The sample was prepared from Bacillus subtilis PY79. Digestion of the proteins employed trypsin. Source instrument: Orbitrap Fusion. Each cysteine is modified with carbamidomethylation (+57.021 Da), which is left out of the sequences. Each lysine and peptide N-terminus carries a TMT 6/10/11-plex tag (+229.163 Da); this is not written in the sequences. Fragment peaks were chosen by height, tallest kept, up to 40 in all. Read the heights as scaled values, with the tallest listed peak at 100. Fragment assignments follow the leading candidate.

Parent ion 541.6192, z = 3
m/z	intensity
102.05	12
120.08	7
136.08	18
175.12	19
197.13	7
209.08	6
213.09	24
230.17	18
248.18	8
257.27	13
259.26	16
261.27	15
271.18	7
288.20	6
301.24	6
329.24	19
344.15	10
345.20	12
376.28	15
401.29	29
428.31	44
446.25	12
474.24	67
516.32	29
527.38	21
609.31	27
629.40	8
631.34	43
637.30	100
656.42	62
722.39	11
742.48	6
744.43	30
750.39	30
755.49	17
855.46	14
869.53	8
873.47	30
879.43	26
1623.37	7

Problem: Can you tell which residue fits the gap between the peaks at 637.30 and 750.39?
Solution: Difference 113.09, in line with leucine or isoleucine (L/I) (residue mass 113.08).

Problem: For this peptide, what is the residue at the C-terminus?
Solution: R, arginine.

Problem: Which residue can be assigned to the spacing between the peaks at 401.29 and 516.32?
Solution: Measured gap 115.03 versus residue mass 115.03: a match to aspartate (D).

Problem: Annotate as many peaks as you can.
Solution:
- E immonium, 102.05
- Y immonium, 136.08
- y1, 175.12
- tag ion, 230.17
- y2-NH3, 271.18
- y2, 288.20
- internal IDD, 344.15
- b1, 345.20
- y3, 401.29
- a2, 446.25
- b2, 474.24
- y4, 516.32
- a3, 609.31
- y5, 631.34
- b3, 637.30
- a4, 722.39
- y6, 744.43
- b4, 750.39
- y7-H2O, 855.46
- y7, 873.47
- b5, 879.43

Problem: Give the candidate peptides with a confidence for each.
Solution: DEYIEIDDLLR
ID confidence: 0.99
Could also be: none

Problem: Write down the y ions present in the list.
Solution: y1, y2, y3, y4, y5, y6 and y7.

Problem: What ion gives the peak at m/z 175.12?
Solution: Ion: y1. m/z: 175.12. Corresponds to the last residue (R), charge 1+.

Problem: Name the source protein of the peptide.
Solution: Putative dipeptidase YtjP (ytjP, O34944), residues 439 to 449.